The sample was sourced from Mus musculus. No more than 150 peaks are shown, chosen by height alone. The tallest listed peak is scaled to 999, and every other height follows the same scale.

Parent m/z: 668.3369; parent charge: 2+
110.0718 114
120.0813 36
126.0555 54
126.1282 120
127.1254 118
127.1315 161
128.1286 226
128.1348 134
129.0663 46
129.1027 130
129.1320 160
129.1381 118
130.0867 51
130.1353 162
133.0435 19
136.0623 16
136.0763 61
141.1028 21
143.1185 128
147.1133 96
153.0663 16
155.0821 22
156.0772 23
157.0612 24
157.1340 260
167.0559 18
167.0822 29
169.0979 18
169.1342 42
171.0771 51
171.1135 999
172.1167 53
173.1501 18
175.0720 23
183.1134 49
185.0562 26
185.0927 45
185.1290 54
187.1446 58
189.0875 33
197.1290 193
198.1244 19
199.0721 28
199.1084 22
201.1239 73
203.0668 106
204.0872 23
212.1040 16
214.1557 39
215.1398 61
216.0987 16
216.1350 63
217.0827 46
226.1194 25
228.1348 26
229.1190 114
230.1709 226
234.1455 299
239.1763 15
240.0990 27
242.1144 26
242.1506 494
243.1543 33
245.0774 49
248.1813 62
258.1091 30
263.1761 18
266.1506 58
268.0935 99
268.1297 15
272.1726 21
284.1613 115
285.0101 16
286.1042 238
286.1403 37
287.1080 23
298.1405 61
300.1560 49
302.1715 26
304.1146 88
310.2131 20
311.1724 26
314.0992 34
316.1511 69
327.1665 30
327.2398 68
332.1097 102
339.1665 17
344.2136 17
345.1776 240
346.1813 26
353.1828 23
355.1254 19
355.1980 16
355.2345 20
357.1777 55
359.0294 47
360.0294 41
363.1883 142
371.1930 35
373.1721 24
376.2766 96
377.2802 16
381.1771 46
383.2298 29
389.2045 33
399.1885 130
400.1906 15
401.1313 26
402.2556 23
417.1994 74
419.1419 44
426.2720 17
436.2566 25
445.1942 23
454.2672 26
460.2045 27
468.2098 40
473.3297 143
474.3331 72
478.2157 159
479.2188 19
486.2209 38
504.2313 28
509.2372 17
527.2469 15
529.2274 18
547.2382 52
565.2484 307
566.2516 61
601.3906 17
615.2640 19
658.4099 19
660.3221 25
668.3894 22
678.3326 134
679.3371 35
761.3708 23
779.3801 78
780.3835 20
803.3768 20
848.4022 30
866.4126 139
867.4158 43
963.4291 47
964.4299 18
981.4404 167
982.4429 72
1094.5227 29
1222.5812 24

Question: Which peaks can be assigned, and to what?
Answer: internal GA (129.0663) | y1-H2O (129.1027) | y1-NH3 (130.0867) | a2 (143.1185) | y1 (147.1133) | internal AI-CO (157.1340) | internal ST-H2O (171.0771) | b2 (171.1135) | b2 iso1 (172.1167) | internal N(deam)S-CO (175.0720) | internal LS-H2O (183.1134) | internal N(deam)S-H2O (185.0562) | internal AI (185.1290) | internal TL-CO (187.1446) | internal ST (189.0875) | internal TL-H2O (197.1290) | internal ES-H2O (199.0721) | internal LS (201.1239) | internal N(deam)S (203.0668) | a3 (214.1557) | internal TL (215.1398) | y2-H2O (216.1350) | internal ES (217.0827) | internal IN(deam) (229.1190) | y2 (234.1455) | b3 (242.1506) | b3 iso1 (243.1543) | internal N(deam)E (245.0774) | internal STL-H2O (284.1613) | internal N(deam)ST-H2O (286.1042) | internal N(deam)ST-H2O iso1 (287.1080) | internal IN(deam)S-H2O (298.1405) | internal AIN(deam) (300.1560) | internal STL (302.1715) | internal N(deam)ST (304.1146) | internal SN(deam)E-H2O (314.0992) | internal IN(deam)S (316.1511) | a4 (327.2398) | internal SN(deam)E (332.1097) | y3-H2O (345.1776) | y3-H2O iso1 (346.1813) | b4 (355.2345) | internal GAIN(deam) (357.1777) | y3 (363.1883) | internal STLS (389.2045) | internal IN(deam)ST (417.1994) | internal SN(deam)ES (419.1419) | internal LSN(deam)E (445.1942) | y4-H2O (460.2045) | y4 (478.2157) | y4 iso1 (479.2188) | y5-H2O (547.2382) | y5 (565.2484) | y5 iso1 (566.2516) | y6-H2O (660.3221) | y6 (678.3326) | y6 iso1 (679.3371) | y7-H2O (761.3708) | y7 (779.3801) | y7 iso1 (780.3835) | y8-H2O (848.4022) | y8 (866.4126) | y8 iso1 (867.4158) | y9-H2O (963.4291) | y9-H2O iso1 (964.4299) | y9 (981.4404) | y9 iso1 (982.4429) | y10 (1094.5227) | y12 (1222.5812)

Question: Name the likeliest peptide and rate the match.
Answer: {"LGAIN(deam)STLSN(deam)ESK": "99%"}

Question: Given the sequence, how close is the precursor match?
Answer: The computed m/z is 668.3355; the error is therefore +2.0 ppm.